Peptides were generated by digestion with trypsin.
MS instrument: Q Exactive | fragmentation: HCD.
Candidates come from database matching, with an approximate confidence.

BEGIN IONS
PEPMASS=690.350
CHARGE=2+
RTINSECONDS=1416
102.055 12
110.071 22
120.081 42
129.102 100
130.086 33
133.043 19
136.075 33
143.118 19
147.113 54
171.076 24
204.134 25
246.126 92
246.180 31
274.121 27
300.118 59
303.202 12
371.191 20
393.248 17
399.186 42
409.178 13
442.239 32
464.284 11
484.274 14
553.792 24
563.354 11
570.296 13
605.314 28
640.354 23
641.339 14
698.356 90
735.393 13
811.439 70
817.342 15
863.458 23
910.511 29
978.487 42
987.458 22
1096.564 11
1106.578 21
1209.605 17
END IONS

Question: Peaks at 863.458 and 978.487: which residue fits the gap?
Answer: It works out to 115.029, which fits aspartate (D) (residue mass 115.027).

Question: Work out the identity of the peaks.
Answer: y1 = 147.113; y2 = 246.180; y3 = 393.248; y4 = 464.284; y5 = 563.354; y7 = 735.393; y9 = 863.458; y10 = 978.487; y11 = 1106.578; y11(2+) = 553.792; b2 = 274.121; b8 = 817.342; b8(2+) = 409.178; b10 = 987.458; y1-18 = 129.102; y1-17 = 130.086; a1 = 133.043; a2 = 246.126; immonium F = 120.081

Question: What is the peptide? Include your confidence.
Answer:
* C(+57.02)LKDGAGDVAFVK [99%]

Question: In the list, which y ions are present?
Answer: y1, y2, y3, y4, y5, y7, y9, y10 and y11.

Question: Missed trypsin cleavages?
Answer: 1, on the C-terminal side of K3.

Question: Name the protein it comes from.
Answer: Serotransferrin (TF, P02787), residues 213 to 225.